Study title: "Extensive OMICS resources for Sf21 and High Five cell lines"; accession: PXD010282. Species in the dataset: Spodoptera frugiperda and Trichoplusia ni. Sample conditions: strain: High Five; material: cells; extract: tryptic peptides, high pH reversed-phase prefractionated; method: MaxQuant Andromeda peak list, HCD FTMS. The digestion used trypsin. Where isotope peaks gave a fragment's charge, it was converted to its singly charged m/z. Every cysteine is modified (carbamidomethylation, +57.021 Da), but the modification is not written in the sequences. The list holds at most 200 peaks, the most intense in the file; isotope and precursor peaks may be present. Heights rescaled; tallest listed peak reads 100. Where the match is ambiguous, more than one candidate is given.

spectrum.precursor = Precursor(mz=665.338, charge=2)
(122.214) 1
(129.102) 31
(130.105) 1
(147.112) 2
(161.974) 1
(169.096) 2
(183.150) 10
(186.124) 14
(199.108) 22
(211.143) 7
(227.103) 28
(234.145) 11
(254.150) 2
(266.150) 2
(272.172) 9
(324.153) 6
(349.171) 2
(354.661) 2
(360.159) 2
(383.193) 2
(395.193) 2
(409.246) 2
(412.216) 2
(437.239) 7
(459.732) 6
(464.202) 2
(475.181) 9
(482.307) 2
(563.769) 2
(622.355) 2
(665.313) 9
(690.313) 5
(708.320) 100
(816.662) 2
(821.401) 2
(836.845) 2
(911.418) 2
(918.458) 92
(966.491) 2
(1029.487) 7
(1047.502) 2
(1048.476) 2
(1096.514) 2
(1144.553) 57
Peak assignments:
147.112  y1
234.145  y2
349.171  y3
464.202  y4
708.320  y6
354.661  y6^2
821.401  y7
918.458  y8
459.732  y8^2
1047.502  y9
1144.553  y10
186.124  b2
412.216  b4
622.355  b6
1096.514  b10
129.102  y1-H2O
690.313  y6-H2O
1029.487  y9-H2O
563.769  y10-H2O^2
169.096  b2-NH3
266.150  b3-NH3
395.193  b4-NH3
183.150  int PI-CO
199.108  int PE-CO
211.143  int PI
227.103  int PE
324.153  int PEP
437.239  int PEPI
475.181  int PFDD
130.105  y1-H2O 13C
First choice: GKPEPIPFDDSK
How sure: firm, 99%
Lower-ranked matches: none
Modified residues: none; Chemical formula: C60H92N14O20; Monoisotopic mass: 1328.6612 Da; Cleavages seen: 9 of 11; Source protein: Endoplasmic reticulum resident protein 29 (LOC113493769, A0A7E5VHB1); Protein's organism: Trichoplusia ni; Neutral mass: 1328.661 Da